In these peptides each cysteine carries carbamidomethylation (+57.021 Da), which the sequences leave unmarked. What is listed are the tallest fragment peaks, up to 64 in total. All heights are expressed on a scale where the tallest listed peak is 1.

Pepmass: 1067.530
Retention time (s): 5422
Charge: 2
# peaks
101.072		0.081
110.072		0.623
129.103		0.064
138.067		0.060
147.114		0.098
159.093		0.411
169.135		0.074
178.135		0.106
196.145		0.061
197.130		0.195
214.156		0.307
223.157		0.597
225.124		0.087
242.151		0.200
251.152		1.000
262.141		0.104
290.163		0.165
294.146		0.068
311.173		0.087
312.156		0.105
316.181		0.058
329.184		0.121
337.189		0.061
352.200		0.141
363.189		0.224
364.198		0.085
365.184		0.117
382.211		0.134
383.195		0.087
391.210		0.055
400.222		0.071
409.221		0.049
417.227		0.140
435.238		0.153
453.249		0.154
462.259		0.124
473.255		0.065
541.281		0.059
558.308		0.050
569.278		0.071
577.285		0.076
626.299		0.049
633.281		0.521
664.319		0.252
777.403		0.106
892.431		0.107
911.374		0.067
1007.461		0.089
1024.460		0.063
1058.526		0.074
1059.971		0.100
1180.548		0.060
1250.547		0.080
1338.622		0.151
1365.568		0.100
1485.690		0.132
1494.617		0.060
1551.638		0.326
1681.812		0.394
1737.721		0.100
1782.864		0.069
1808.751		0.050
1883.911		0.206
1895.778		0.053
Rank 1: HLTTPVFGTGVIYDCPNSR (firm, 99%)
Modified residues: only the fixed ones
Formula: C94H144N26O29S
Backbone bonds with an ion: 10 of 18
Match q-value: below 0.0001
Protein: Lanosterol 14-alpha demethylase (erg11, B5B796)
Residues: 120-138
Species: Candida albicans
Measured neutral mass: 2133.045 Da
Order not shown by the fragments: H1-L2, P5-V6, G8-T9, G10-V11, Y13-D14, P16-R19
Assignments: b2 = 251.152; imm H = 110.072; a2 = 223.157; y5 = 633.281; y15 = 1681.812; y17 = 1883.911; internal PV = 197.130; b4 = 453.249; b4-H2O = 435.238; y12 = 1338.622; b3 = 352.200; y13 = 1485.690; p-H2O++ = 1058.526; internal PV-CO = 169.135; y16 = 1782.864; y7 = 911.374; y4 = 473.255; y8 = 1024.460; y10 = 1180.548

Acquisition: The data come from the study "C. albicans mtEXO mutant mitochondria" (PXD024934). The specimen is from Candida albicans. Sample details: material: isolated mitochondria; extract: FASP trypsin digest. The peptides come from proteins digested with trypsin. MS2 spectra: HCD, acquired on LTQ Orbitrap Elite.